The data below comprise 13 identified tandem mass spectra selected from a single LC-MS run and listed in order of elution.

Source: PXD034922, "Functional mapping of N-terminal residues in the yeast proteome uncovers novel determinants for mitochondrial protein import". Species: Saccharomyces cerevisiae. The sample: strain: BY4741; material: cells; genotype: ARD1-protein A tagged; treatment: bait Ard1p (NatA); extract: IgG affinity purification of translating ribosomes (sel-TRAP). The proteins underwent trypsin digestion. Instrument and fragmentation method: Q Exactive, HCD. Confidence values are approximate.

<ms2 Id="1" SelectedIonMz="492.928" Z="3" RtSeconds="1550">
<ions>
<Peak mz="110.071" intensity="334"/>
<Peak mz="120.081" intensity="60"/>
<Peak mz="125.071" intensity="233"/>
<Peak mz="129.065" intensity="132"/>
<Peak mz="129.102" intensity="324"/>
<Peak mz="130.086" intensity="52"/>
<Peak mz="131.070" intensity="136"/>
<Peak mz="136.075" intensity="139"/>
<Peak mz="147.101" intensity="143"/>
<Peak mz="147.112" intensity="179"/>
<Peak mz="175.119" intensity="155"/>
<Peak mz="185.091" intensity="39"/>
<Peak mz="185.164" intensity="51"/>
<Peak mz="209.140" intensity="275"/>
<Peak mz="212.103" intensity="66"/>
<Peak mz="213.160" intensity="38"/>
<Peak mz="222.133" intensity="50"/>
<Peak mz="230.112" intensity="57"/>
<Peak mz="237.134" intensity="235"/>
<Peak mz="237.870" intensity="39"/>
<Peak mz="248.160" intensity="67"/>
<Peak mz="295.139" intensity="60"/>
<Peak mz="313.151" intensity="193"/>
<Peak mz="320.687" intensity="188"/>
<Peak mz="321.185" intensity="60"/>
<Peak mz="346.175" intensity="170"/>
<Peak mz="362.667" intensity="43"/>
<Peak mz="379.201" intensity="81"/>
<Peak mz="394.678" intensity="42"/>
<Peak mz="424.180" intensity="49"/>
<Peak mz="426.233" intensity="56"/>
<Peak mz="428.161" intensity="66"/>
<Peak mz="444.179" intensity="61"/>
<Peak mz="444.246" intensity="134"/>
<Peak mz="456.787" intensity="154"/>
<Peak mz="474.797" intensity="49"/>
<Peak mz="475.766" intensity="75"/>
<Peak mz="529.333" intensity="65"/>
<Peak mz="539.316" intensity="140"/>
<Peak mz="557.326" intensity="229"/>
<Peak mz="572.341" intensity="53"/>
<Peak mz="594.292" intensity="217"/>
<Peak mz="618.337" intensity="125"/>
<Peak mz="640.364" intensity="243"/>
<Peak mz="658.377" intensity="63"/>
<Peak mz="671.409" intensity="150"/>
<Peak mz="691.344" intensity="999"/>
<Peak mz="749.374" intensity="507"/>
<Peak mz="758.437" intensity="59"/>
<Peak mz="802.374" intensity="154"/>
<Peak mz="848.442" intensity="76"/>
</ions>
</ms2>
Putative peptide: KLDSLTQPSQMTK [99%]
Modified residues: none
Ions assigned:
  129.102 y1-H2O
  130.086 y1-NH3
  147.112 y1
  185.091 internal PS
  212.103 internal TQ-H2O
  230.112 internal TQ
  248.160 y2
  295.139 internal QPS-H2O
  313.151 internal QPS
  320.687 b6-H2O 2+
  346.175 y6 2+
  379.201 y3
  426.233 b4-H2O
  444.246 b4
  529.333 a5
  539.316 b5-H2O
  557.326 b5
  594.292 y5
  640.364 b6-H2O
  658.377 b6
  691.344 y6
  802.374 y7-NH3

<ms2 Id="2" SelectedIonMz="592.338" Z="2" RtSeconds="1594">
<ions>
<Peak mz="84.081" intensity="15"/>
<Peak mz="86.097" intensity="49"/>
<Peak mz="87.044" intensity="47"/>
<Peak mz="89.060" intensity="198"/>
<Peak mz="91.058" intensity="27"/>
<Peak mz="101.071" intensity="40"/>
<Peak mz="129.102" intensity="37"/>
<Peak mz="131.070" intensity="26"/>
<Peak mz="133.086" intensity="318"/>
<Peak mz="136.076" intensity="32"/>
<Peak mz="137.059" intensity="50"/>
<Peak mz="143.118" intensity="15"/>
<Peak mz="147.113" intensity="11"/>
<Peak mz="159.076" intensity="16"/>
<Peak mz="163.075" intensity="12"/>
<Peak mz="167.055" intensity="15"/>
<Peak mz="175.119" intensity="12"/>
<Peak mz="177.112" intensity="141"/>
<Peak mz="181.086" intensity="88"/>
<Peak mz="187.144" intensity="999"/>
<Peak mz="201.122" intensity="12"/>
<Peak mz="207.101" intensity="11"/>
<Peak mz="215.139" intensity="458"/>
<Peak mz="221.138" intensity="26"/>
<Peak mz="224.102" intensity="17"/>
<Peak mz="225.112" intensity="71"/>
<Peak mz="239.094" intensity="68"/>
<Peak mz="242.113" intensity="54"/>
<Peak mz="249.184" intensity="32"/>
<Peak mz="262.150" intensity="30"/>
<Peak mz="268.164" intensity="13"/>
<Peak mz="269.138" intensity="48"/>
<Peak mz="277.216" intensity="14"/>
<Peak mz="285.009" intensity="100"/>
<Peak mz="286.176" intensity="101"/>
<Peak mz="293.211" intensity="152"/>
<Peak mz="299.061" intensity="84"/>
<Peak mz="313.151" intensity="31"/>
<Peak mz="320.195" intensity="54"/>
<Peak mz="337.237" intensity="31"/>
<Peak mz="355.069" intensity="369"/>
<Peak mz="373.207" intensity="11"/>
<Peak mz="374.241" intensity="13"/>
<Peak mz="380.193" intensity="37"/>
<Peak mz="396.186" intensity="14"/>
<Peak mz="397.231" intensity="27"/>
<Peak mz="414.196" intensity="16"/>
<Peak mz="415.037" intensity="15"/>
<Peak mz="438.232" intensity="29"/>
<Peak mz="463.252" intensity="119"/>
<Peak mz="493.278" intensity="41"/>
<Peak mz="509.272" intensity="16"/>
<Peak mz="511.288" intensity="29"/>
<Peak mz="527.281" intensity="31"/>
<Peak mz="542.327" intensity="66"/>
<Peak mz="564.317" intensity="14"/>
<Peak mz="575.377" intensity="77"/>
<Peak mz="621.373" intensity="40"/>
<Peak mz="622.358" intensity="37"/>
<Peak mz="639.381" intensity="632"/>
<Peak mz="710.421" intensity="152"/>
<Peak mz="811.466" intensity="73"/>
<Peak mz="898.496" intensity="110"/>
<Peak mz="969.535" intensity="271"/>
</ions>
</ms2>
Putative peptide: TIASTAPPANIK [99%]
Modified residues: none
Ions assigned:
  84.081 immonium K-NH3
  86.097 immonium L/I
  129.102 y1-H2O
  147.113 y1
  159.076 internal AS
  187.144 a2
  215.139 b2
  268.164 b3-H2O
  286.176 b3
  320.195 y6 2+
  373.207 b4
  374.241 y3
  380.193 internal PPAN
  397.231 y8-H2O 2+
  493.278 internal PPANI
  527.281 b6-H2O
  542.327 y5
  622.358 y6-NH3
  639.381 y6
  710.421 y7
  811.466 y8
  898.496 y9
  969.535 y10

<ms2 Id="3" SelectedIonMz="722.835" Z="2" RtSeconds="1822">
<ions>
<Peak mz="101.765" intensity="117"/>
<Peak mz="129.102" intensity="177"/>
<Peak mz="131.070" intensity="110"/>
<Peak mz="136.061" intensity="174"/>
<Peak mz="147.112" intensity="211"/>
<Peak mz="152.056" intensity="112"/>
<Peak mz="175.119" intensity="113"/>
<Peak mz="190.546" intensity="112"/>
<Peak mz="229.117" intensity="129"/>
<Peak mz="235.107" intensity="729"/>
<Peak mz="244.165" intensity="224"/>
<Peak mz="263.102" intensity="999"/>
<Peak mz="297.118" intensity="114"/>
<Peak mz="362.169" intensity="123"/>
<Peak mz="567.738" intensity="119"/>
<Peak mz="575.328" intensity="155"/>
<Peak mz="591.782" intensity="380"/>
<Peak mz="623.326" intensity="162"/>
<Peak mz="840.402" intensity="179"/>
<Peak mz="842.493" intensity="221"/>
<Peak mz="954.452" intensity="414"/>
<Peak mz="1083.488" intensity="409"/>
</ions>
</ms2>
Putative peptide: DFVENADKYSEK [90%]
Modified residues: none
Ions assigned:
  129.102 y1-H2O
  147.112 y1
  229.117 internal VE
  235.107 a2
  263.102 b2
  362.169 b3
  591.782 y10 2+
  840.402 y7
  954.452 y8
  1083.488 y9

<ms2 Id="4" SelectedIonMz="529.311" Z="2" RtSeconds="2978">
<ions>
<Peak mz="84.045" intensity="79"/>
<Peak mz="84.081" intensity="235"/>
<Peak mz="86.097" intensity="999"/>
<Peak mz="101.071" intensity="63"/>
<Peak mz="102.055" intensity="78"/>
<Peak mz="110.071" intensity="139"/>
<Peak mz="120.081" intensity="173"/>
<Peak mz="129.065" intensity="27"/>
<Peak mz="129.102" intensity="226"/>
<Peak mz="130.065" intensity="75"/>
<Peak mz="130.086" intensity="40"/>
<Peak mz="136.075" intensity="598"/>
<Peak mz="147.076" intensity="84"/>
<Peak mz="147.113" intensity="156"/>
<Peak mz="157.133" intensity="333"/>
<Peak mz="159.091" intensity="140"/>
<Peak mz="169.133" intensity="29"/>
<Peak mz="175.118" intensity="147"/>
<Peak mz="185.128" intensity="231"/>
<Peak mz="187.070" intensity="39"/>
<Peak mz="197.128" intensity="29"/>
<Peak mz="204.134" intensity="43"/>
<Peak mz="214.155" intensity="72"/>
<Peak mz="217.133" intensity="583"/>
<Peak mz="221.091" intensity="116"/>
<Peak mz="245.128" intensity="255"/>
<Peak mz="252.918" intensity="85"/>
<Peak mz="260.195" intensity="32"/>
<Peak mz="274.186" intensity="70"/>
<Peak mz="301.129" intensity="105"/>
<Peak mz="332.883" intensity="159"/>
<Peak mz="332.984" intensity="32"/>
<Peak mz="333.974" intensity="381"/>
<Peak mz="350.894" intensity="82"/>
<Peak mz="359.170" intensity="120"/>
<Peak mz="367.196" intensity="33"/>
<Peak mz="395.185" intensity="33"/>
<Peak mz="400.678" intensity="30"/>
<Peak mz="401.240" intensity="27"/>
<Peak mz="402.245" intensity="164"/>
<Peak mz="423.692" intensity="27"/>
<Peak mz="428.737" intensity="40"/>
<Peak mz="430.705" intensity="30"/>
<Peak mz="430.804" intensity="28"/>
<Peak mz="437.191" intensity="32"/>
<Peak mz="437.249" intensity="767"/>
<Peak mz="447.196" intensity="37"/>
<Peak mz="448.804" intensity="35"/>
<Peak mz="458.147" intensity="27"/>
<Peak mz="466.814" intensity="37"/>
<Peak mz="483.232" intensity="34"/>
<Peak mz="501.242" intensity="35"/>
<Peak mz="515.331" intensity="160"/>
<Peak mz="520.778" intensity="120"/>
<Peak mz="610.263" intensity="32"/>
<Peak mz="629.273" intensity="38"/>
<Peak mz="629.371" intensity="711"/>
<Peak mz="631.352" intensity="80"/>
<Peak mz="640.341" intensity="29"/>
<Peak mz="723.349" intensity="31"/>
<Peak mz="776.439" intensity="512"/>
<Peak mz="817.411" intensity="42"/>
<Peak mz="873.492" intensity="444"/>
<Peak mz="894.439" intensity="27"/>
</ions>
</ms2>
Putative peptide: LAPFNIQVR [99%]
Modified residues: none
Ions assigned:
  84.045 immonium Q-NH3
  86.097 immonium L/I
  101.071 immonium Q
  120.081 immonium F
  157.133 a2
  175.118 y1
  185.128 b2
  217.133 internal PF-CO
  245.128 internal PF
  274.186 y2
  359.170 internal PFN
  402.245 y3
  428.737 y7-NH3 2+
  437.249 y7 2+
  515.331 y4
  629.371 y5
  776.439 y6
  873.492 y7

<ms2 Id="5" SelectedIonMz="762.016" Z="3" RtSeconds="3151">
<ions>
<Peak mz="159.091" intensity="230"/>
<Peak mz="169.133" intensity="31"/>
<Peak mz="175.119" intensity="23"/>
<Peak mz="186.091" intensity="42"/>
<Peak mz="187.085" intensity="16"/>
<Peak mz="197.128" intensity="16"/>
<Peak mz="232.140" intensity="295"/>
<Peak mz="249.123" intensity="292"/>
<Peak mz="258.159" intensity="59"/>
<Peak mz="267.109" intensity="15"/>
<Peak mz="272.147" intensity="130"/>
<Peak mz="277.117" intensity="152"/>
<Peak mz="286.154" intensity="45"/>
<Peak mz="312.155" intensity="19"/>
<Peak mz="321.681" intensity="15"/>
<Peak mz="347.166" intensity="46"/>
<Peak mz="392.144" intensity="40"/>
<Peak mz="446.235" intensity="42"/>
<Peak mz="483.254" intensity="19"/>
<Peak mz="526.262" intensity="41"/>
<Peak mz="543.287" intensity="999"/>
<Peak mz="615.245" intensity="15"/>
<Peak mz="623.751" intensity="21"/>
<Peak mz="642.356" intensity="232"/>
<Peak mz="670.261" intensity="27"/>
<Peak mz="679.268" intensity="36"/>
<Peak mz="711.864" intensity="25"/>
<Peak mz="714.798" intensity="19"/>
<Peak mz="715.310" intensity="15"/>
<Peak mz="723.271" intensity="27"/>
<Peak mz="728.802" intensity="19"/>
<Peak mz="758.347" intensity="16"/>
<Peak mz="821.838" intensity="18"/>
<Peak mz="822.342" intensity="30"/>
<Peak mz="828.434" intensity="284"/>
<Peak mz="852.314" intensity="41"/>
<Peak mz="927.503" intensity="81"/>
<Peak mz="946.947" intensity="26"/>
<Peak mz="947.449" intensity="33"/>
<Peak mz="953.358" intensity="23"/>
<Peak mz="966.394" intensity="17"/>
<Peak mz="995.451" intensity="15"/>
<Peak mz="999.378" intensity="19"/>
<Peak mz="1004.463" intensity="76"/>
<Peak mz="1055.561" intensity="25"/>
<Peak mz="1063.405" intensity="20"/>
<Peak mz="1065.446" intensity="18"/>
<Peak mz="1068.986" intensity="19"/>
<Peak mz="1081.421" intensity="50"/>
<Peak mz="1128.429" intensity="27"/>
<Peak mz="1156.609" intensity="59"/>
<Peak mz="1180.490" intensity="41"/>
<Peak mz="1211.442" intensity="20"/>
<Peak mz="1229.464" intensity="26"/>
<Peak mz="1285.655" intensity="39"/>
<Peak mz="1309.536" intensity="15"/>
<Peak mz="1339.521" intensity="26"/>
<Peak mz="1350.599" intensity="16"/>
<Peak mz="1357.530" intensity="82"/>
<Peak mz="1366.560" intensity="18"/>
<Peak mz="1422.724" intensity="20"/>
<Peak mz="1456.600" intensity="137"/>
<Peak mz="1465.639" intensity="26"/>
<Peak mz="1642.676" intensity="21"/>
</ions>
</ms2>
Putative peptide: FEDGSYYHETQVWVPVDGR [99%]
Modified residues: none
Ions assigned:
  159.091 immonium W
  169.133 internal VP-CO
  175.119 y1
  197.128 internal VP
  232.140 y2
  249.123 a2
  258.159 internal VW-CO
  267.109 internal HE
  272.147 y5 2+
  277.117 b2
  286.154 internal VW
  312.155 internal PVD
  321.681 y6 2+
  347.166 y3
  392.144 b3
  446.235 y4
  526.262 y5-NH3
  543.287 y5
  615.245 b10 2+
  642.356 y6
  670.261 b11-H2O 2+
  679.268 b11 2+
  711.864 y12 2+
  728.802 b12 2+
  821.838 b13 2+
  822.342 b13 2+ iso1
  828.434 y7
  927.503 y8
  946.947 y16 2+
  947.449 y16 2+ iso1
  995.451 y17-H2O 2+
  999.378 b8
  1004.463 y17 2+
  1055.561 y9
  1068.986 y18 2+
  1128.429 b9
  1156.609 y10
  1229.464 b10
  1285.655 y11
  1339.521 b11-H2O
  1357.530 b11
  1456.600 b12
  1642.676 b13

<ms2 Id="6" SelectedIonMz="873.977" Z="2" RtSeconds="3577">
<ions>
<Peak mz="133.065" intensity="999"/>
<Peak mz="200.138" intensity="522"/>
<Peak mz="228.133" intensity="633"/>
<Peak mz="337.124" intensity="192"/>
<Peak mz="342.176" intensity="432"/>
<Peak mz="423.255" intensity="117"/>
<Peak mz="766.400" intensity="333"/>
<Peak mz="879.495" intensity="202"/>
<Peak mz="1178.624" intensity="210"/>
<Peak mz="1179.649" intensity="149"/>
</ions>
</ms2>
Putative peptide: NINVQDALLTNQLYK [90%]
Modified residues: none
Ions assigned:
  200.138 a2
  228.133 b2
  342.176 b3
  423.255 y3
  766.400 y6
  879.495 y7
  1178.624 y10

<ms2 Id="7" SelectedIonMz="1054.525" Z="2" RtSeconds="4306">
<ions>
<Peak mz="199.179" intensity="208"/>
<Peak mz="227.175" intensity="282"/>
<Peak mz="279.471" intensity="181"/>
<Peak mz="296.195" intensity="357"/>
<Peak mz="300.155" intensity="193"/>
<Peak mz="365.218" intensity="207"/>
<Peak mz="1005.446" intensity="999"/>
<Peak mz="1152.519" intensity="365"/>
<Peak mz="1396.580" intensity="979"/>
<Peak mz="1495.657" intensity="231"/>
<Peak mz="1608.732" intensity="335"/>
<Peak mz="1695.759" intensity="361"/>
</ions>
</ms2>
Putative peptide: LISVSLVDEFPSELSDSDR [90%]
Modified residues: none
Ions assigned:
  199.179 a2
  227.175 b2
  296.195 b3-H2O
  1005.446 y9
  1152.519 y10
  1396.580 y12
  1495.657 y13
  1608.732 y14
  1695.759 y15

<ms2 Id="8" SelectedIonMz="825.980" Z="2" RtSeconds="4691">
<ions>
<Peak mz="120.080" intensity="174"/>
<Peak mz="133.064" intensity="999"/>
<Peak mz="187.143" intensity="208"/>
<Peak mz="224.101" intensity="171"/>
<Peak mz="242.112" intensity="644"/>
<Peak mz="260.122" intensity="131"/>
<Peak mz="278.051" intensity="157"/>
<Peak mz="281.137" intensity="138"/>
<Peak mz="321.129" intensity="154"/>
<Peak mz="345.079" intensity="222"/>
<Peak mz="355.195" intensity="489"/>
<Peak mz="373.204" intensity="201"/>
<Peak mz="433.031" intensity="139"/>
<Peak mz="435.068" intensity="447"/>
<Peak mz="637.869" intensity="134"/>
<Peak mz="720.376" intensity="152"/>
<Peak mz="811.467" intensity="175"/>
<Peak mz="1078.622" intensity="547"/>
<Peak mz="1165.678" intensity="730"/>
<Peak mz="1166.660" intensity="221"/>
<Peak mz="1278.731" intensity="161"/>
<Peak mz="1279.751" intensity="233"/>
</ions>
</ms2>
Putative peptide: ASTIISPGIFFSAVIK [90%]
Modified residues: none
Ions assigned:
  120.080 immonium F
  242.112 b3-H2O
  260.122 b3
  355.195 b4-H2O
  373.204 b4
  811.467 y7
  1078.622 y10
  1278.731 y12

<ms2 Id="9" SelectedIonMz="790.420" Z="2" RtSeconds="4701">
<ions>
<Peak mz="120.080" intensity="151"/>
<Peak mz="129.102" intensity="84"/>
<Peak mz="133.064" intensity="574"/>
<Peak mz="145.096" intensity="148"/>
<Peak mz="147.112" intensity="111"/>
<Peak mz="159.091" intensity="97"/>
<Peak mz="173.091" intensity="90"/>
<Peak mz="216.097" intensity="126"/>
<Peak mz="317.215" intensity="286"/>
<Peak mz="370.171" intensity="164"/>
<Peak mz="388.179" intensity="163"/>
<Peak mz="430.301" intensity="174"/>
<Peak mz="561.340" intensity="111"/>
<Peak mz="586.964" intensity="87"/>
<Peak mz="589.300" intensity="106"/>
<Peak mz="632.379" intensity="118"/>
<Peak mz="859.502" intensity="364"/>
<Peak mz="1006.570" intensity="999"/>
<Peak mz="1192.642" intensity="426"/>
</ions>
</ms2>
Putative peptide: ATNTWFNLAMLGLK [99%]
Modified residues: none
Ions assigned:
  120.080 immonium F
  129.102 y1-H2O
  145.096 a2
  147.112 y1
  159.091 immonium W
  173.091 b2
  216.097 internal TN
  317.215 y3
  370.171 b4-H2O
  388.179 b4
  430.301 y4
  561.340 y5
  632.379 y6
  859.502 y8
  1006.570 y9
  1192.642 y10

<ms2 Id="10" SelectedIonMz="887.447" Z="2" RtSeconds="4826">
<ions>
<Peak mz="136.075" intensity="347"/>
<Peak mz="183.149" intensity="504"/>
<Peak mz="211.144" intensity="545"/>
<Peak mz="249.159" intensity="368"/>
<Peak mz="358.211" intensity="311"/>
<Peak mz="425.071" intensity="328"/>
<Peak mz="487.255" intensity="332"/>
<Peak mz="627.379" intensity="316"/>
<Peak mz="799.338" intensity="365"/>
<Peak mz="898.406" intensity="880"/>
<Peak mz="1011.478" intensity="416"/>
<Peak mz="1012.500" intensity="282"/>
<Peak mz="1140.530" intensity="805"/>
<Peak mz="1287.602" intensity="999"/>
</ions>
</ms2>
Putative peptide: LYPLFEIVSNEMYR [90%]
Modified residues: none
Ions assigned:
  136.075 immonium Y
  183.149 internal PL-CO
  211.144 internal PL
  249.159 a2
  358.211 internal PLF
  487.255 internal PLFE
  799.338 y6
  898.406 y7
  1140.530 y9
  1287.602 y10

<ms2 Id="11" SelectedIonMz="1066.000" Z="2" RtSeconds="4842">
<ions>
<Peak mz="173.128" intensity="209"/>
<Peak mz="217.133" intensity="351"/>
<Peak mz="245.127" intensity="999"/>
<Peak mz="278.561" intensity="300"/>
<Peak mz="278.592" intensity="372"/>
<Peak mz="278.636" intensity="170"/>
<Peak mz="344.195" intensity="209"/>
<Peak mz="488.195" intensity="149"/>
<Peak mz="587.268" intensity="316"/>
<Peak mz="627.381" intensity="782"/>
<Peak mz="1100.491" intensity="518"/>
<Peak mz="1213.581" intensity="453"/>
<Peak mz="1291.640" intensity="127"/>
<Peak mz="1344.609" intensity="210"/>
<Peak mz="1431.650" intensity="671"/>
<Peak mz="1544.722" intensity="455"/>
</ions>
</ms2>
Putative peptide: ATEADVLSMISMSSEFDGIK [90%]
Modified residues: none
Ions assigned:
  488.195 b5
  587.268 b6
  1100.491 y10
  1213.581 y11
  1344.609 y12
  1431.650 y13
  1544.722 y14

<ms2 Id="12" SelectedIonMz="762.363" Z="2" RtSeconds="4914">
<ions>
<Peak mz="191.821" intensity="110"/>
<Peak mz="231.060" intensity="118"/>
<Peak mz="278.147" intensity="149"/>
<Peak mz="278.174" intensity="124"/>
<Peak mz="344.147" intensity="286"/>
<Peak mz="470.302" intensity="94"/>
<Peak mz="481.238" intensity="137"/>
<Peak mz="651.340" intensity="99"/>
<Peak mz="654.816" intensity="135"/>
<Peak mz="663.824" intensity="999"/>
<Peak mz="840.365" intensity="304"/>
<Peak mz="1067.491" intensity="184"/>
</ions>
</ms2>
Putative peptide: DDIINLWDFNMK [90%]
Modified residues: none
Ions assigned:
  231.060 b2
  344.147 b3
  840.365 y6
  1067.491 y8

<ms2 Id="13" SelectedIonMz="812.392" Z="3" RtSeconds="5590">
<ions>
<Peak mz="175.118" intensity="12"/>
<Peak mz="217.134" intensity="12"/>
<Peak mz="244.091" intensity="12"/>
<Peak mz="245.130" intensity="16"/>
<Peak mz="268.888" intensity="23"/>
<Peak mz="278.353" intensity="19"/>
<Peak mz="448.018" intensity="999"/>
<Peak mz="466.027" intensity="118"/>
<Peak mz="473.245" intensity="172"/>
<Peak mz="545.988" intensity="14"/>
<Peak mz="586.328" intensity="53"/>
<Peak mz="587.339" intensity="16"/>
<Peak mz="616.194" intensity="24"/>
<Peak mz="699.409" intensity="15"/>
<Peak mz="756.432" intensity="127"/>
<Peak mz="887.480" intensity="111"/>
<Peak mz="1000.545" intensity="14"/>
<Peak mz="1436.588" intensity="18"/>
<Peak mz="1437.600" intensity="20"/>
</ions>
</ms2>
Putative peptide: MLEEGFQDELNEIMGLLPSNR [90%]
Modified residues: none
Ions assigned:
  175.118 y1
  217.134 a2
  245.130 b2
  473.245 y4
  586.328 y5
  699.409 y6
  756.432 y7
  887.480 y8
  1000.545 y9